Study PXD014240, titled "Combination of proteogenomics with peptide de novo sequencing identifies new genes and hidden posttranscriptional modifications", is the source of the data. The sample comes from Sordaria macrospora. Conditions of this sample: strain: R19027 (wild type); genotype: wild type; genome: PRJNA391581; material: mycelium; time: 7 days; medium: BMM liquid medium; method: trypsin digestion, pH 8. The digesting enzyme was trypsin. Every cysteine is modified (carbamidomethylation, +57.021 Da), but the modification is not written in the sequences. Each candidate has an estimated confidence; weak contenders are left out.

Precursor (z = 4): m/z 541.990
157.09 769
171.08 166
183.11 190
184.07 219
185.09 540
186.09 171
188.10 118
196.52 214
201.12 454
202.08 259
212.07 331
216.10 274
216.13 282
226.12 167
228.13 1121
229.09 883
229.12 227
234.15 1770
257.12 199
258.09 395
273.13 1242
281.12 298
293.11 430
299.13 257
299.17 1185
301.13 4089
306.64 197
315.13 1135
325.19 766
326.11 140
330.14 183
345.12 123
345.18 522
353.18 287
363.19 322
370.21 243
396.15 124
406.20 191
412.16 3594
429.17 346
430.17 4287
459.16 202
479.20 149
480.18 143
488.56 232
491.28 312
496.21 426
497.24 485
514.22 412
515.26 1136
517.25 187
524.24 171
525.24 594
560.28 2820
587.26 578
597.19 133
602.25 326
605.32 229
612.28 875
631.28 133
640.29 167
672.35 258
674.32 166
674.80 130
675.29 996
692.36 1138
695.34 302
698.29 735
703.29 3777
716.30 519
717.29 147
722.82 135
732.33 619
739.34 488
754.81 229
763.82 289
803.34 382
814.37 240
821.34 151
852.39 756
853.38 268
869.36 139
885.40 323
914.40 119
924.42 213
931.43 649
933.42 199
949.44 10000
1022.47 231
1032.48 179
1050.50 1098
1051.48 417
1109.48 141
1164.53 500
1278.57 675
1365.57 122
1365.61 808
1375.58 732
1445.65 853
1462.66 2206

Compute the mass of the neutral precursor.
2163.931 Da, from (m/z − 1.00728) × 4.

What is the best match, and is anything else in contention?
HYELCPSNNTPCSNKESK, 0.99

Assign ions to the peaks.
  184.07 internal SN-H2O
  185.09 internal PS
  188.10 internal NT-CO
  202.08 internal SN
  216.10 internal NT
  216.13 y2-H2O
  229.09 internal NN
  234.15 y2
  258.09 internal CP
  273.13 a2
  281.12 internal PSN-H2O
  293.11 internal YE
  299.13 internal PSN
  301.13 b2
  330.14 internal NNT
  345.12 internal CPS
  345.18 y3-H2O
  363.19 y3
  406.20 internal YEL
  412.16 b3-H2O
  430.17 b3
  459.16 internal CPSN
  491.28 y4
  514.22 internal PSNNT
  587.26 internal PCSNK
  605.32 y5
  631.28 y11-NH3²⁺
  674.80 y12-NH3²⁺
  675.29 a5
  692.36 y6
  703.29 b5
  716.30 internal PCSNKE
  722.82 y13-H2O²⁺
  803.34 y14-NH3²⁺
  852.39 y7
  869.36 b7-H2O
  931.43 y8-H2O
  949.44 y8
  1032.48 y9-H2O
  1050.50 y9
  1164.53 y10
  1278.57 y11
  1365.61 y12
  1462.66 y13

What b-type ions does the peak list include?
b2, b3 and b5.

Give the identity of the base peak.
m/z 949.44 is y8: the last 8 residues (PCSNKESK), charge 1+.

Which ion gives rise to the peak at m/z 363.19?
The peak at m/z 363.19 is assigned to y3, which represents the last 3 residues (ESK), charge 1+.

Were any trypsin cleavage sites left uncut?
The peptide has 1, after K15.